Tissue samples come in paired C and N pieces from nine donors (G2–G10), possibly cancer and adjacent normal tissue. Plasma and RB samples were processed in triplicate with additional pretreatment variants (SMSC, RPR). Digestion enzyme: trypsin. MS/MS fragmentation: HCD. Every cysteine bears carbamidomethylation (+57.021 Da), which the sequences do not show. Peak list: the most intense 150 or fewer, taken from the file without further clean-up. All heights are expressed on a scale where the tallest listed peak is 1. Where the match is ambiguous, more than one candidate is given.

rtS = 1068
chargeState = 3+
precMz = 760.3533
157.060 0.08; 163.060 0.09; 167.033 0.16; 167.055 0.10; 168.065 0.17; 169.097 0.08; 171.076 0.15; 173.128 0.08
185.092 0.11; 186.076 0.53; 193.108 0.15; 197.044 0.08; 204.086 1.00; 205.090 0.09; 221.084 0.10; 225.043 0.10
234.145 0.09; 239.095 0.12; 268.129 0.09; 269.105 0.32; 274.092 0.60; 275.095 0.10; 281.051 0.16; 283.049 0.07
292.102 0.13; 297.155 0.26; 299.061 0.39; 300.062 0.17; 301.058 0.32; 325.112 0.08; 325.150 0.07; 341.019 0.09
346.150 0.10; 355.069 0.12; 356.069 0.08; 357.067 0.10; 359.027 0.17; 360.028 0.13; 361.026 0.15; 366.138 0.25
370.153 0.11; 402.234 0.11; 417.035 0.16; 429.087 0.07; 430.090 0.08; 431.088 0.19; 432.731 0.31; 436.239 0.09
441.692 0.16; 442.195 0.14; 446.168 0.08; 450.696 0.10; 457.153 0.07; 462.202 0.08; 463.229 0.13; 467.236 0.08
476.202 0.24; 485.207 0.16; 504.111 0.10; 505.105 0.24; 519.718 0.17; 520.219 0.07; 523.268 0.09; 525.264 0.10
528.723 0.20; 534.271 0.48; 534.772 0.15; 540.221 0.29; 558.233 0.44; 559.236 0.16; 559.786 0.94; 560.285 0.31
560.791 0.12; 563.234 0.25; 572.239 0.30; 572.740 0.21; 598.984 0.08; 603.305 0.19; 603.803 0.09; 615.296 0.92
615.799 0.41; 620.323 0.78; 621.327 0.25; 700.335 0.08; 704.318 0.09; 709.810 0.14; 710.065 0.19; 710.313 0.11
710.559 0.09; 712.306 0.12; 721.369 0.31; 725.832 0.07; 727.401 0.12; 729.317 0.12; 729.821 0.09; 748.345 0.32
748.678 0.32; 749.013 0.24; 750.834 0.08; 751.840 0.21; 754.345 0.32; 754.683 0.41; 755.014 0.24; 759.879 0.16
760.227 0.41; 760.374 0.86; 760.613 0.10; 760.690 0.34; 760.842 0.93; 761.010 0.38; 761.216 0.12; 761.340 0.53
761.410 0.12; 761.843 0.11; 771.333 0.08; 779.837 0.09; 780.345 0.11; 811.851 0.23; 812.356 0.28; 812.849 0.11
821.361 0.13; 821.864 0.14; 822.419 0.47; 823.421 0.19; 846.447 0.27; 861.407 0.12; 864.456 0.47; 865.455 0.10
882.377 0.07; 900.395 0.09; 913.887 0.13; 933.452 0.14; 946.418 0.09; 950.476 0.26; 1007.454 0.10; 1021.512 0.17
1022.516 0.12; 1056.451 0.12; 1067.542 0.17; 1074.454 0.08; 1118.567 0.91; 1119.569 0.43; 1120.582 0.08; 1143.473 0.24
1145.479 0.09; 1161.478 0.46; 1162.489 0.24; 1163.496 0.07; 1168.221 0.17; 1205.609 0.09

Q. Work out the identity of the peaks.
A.
  234.145 y2
  436.239 y4
  523.268 y5
  620.323 y6
  721.369 y7
  822.419 y8
  950.476 y9
  1021.512 y10
  1118.567 y11
  559.786 y11^2+
  1205.609 y12
  603.305 y12^2+
  861.407 y18^2+
  269.105 b2
  370.153 b3
  558.233 b5
  712.306 b7
  900.395 b9
  450.696 b9^2+
  1074.454 b11
  1161.478 b12
  729.317 b15^2+
  779.837 b16^2+
  933.452 y9-17
  540.221 b5-18
  882.377 b9-18
  441.692 b9-18^2+
  485.207 b10-18^2+
  1056.451 b11-18
  528.723 b11-18^2+
  1143.473 b12-18
  572.239 b12-18^2+
  771.333 b16-17^2+
  821.361 b17-18^2+
  913.887 b19-17^2+
  754.345 precursor-18^3+
  169.097 internal PA
  185.092 internal SP
  297.155 internal PAQ
  442.195 b9-18^2+ iso1
  559.236 b5 iso1
  560.285 y11^2+ iso1
  560.791 y11^2+ iso2
  572.740 b12-18^2+ iso1
  603.803 y12^2+ iso1
  621.327 y6 iso1
  729.821 b15^2+ iso1
  754.683 precursor-18^3+ iso1
  755.014 precursor-18^3+ iso2
  780.345 b16^2+ iso1
  821.864 b17-18^2+ iso1
  823.421 y8 iso1
  1022.516 y10 iso1
  1119.569 y11 iso1
  1120.582 y11 iso2
  1162.489 b12 iso1
  1163.496 b12 iso2

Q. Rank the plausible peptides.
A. HMTSTPGSTSSSPAQTTPSTTSK
How sure: 99%

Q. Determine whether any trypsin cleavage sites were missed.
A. Zero missed sites.

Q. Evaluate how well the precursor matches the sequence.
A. The error is -0.1 ppm relative to the theoretical m/z of 760.3534.